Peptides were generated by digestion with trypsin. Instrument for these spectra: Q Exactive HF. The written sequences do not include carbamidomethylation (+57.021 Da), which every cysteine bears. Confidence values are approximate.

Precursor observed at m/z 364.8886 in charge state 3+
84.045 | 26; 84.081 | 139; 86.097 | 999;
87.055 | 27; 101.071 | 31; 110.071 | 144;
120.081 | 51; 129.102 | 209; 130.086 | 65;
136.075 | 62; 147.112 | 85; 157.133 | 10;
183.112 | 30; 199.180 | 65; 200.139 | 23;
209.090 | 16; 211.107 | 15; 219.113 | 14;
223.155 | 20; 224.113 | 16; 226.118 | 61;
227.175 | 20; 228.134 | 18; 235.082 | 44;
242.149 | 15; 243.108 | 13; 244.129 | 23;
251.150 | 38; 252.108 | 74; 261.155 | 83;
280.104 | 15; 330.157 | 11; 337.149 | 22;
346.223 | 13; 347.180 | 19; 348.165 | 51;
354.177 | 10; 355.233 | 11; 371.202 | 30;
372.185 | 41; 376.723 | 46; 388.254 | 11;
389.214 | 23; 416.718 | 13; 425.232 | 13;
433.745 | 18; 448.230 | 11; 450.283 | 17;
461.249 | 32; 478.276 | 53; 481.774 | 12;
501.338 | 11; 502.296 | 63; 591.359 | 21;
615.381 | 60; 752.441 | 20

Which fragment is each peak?
147.112 y1 +K | 261.155 y2 +N | 389.214 y3 +Q | 502.296 y4 +I | 615.381 y5 +L | 752.441 y6 +H | 376.723 y6^2 | 433.745 y7^2 +N | 227.175 b2 +IL | 478.276 b4 +NH | 591.359 b5 +L | 129.102 y1-H2O | 130.086 y1-NH3 | 244.129 y2-NH3 | 371.202 y3-H2O | 372.185 y3-NH3 | 425.232 y7-NH3^2 | 481.774 y8-NH3^2 | 461.249 b4-NH3 | 199.180 a2 | 450.283 a4 | 200.139 int. LN-CO | 223.155 int. HL-CO | 224.113 int. NH-CO | 228.134 int. LN | 242.149 int. IQ | 243.108 int. QN | 251.150 int. HL | 252.108 int. NH | 355.233 int. LIQ | 84.045 immonium Q-NH3 | 84.081 immonium K-NH3 | 86.097 immonium L/I | 87.055 immonium N | 101.071 immonium Q | 110.071 immonium H

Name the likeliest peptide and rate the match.
ILNHLIQNK - secure, 99%

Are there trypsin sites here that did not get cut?
Missed sites: 0.

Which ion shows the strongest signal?
The signal at m/z 86.097 corresponds to immonium L/I, namely the immonium ion of leucine or isoleucine.

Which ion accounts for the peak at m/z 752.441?
The signal at m/z 752.441 corresponds to y6, namely the last 6 residues (HLIQNK), charge 1+.